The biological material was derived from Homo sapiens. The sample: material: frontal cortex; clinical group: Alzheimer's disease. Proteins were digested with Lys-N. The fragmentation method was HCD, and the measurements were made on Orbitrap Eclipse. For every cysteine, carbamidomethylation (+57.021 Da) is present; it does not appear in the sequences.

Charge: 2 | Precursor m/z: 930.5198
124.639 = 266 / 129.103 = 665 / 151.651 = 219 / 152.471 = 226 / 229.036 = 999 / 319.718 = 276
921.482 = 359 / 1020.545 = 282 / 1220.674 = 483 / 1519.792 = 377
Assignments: {"y8": 921.482, "y9 +V": 1020.545, "y11 +SL": 1220.674, "y14 +GNQ": 1519.792}
Possible sequences:
  KVIGNQSLVNELAFTAR | very likely, 90%
Elemental formula: C82H138N24O25
Monoisotopic mass: 1859.0265 Da
Mass error: -0.8 ppm
Bond coverage: 4 of 16
Precursor neutral mass: 1859.025 Da
Order not shown by the fragments: K1-I3, G4-Q6, S7-L8, N10-R17